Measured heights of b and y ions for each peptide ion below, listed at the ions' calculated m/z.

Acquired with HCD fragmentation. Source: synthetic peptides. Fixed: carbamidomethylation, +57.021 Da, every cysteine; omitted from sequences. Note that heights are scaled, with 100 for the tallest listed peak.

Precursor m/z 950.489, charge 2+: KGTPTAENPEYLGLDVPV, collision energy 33
'1685.838','1' [b(16)]  '1586.770','1' [b(15)]  '1471.743','1' [b(14)]  '1358.659','3' [b(13)]  '1301.637','4' [b(12)]  '1188.553','11' [b(11)]  '1025.490','16' [b(10)]  '896.447','1' [b(9)]
'799.394','13' [b(8)]  '793.888','1' [b(15)^2+]  '736.375','1' [b(14)^2+]  '685.352','4' [b(7)]  '679.833','6' [b(13)^2+]  '651.322','4' [b(12)^2+]  '594.780','13' [b(11)^2+]  '556.309','2' [b(6)]
'513.249','10' [b(10)^2+]  '485.272','1' [b(5)]  '448.727','1' [b(9)^2+]  '314.207','3' [y(3)]  '287.171','2' [b(3)]  '215.139','100' [y(2)]  '186.124','1' [b(2)]  '118.086','1' [y(1)]

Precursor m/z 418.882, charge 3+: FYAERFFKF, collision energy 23
'961.457','1' [b(7)]  '944.499','1' [y(7)]  '873.462','1' [y(6)]  '814.388','5' [b(6)]  '744.419','1' [y(5)]  '667.320','1' [b(5)]  '588.318','1' [y(4)]  '554.285','76' [y(8)^2+]
'545.279','2' [b(8)^2+]  '472.753','100' [y(7)^2+]  '441.250','1' [y(3)]  '437.235','4' [y(6)^2+]  '382.176','1' [b(3)]  '372.713','1' [y(5)^2+]  '334.164','1' [b(5)^2+]  '311.139','6' [b(2)]
'294.181','2' [y(2)]  '166.086','5' [y(1)]

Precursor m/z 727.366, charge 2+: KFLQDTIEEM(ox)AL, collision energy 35
'1251.593','10' [b(10)]  '1104.557','83' [b(9)]  '975.515','84' [b(8)]  '846.472','100' [b(7)]  '733.388','50' [b(6)]  '632.340','34' [b(5)]  '608.260','5' [y(5)]  '552.782','6' [b(9)^2+]
'517.313','23' [b(4)]  '488.261','11' [b(8)^2+]  '389.255','30' [b(3)]  '367.198','12' [b(6)^2+]  '350.174','28' [y(3)]  '276.171','16' [b(2)]  '203.139','84' [y(2)]  '132.102','54' [y(1)]

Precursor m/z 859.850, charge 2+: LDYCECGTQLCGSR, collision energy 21
'1544.581','1' [b(13)]  '1400.528','12' [b(11)]  '1327.519','16' [y(11)]  '1240.497','23' [b(10)]  '1167.488','37' [y(10)]  '1127.413','17' [b(9)]  '1038.446','67' [y(9)]  '999.355','13' [b(8)]
'898.307','7' [b(7)]  '878.415','58' [y(8)]  '841.286','25' [b(6)]  '821.393','15' [y(7)]  '803.308','8' [y(13)^2+]  '745.795','100' [y(12)^2+]  '720.346','34' [y(6)]  '681.255','27' [b(5)]
'664.263','34' [y(11)^2+]  '592.287','46' [y(5)]  '552.212','20' [b(4)]  '479.203','64' [y(4)]  '392.182','14' [b(3)]  '319.172','43' [y(3)]  '262.151','7' [y(2)]  '229.118','6' [b(2)]
'175.119','10' [y(1)]

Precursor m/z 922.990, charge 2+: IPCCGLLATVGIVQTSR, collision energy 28
'1634.835','9' [y(15)]  '1474.805','11' [y(14)]  '1354.722','1' [b(13)]  '1314.774','15' [y(13)]  '1257.753','5' [y(12)]  '1255.654','3' [b(12)]  '1144.668','38' [y(11)]  '1142.570','5' [b(11)]
'1085.548','6' [b(10)]  '1031.584','62' [y(10)]  '986.480','4' [b(9)]  '960.547','46' [y(9)]  '885.432','15' [b(8)]  '866.448','100' [y(16)^2+]  '859.500','20' [y(8)]  '817.921','6' [y(15)^2+]
'814.395','19' [b(7)]  '760.431','47' [y(7)]  '703.410','6' [y(6)]  '701.311','35' [b(6)]  '590.326','15' [y(5)]  '588.227','24' [b(5)]  '531.205','7' [b(4)]  '491.257','13' [y(4)]
'371.175','10' [b(3)]  '363.199','8' [y(3)]  '262.151','2' [y(2)]  '211.144','8' [b(2)]  '175.119','4' [y(1)]

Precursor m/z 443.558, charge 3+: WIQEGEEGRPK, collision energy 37
'901.437','51' [y(8)]  '772.395','77' [y(7)]  '715.373','16' [y(6)]  '586.331','96' [y(5)]  '457.288','100' [y(4)]  '451.222','7' [y(8)^2+]  '386.701','9' [y(7)^2+]  '300.171','18' [b(2)]
'244.166','100' [y(2)]  '229.148','11' [y(4)^2+]  '147.113','51' [y(1)]

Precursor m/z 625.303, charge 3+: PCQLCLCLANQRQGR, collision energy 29
'888.924','87' [y(14)^2+]  '808.909','100' [y(13)^2+]  '744.880','50' [y(12)^2+]  '688.338','43' [y(11)^2+]  '608.322','23' [y(10)^2+]  '551.780','10' [y(9)^2+]  '499.233','3' [b(4)]  '386.149','13' [b(3)]
'258.091','31' [b(2)]  '175.119','3' [y(1)]

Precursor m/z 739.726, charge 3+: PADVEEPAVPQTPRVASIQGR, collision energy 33
'1060.558','7' [y(20)^2+]  '1025.040','14' [y(19)^2+]  '983.574','1' [y(9)]  '967.526','11' [y(18)^2+]  '917.992','32' [y(17)^2+]  '908.436','1' [b(9)]  '853.471','25' [y(16)^2+]  '809.368','1' [b(8)]
'788.950','100' [y(15)^2+]  '740.423','7' [y(14)^2+]  '738.330','1' [b(7)]  '730.421','1' [y(7)]  '704.905','3' [y(13)^2+]  '655.370','22' [y(12)^2+]  '641.278','8' [b(6)]  '631.352','1' [y(6)]
'560.315','1' [y(5)]  '542.815','1' [y(10)^2+]  '512.235','8' [b(5)]  '492.291','1' [y(9)^2+]  '473.283','1' [y(4)]  '383.193','11' [b(4)]  '360.199','1' [y(3)]  '284.124','41' [b(3)]
'232.140','1' [y(2)]  '175.119','2' [y(1)]  '169.097','12' [b(2)]

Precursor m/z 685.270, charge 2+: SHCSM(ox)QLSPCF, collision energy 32
'1204.454','1' [b(10)]  '1044.424','1' [b(9)]  '947.371','30' [b(8)]  '860.339','21' [b(7)]  '747.255','20' [b(6)]  '619.196','9' [b(5)]  '602.731','1' [b(10)^2+]  '522.716','2' [b(9)^2+]
'510.202','15' [y(4)]  '474.189','5' [b(8)^2+]  '472.161','6' [b(4)]  '430.673','2' [b(7)^2+]  '423.170','100' [y(3)]  '385.129','12' [b(3)]  '374.131','2' [b(6)^2+]  '326.117','44' [y(2)]
'225.098','11' [b(2)]  '166.086','5' [y(1)]

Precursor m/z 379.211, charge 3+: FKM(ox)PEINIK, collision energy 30
'860.455','9' [y(7)]  '713.419','100' [y(6)]  '649.301','13' [b(5)]  '616.366','20' [y(5)]  '494.778','33' [y(8)^2+]  '487.324','91' [y(4)]  '430.731','3' [y(7)^2+]  '423.206','42' [b(3)]
'374.240','66' [y(3)]  '357.213','48' [y(6)^2+]  '325.154','11' [b(5)^2+]  '276.171','64' [b(2)]  '260.197','51' [y(2)]  '244.166','31' [y(4)^2+]  '212.107','12' [b(3)^2+]  '147.113','79' [y(1)]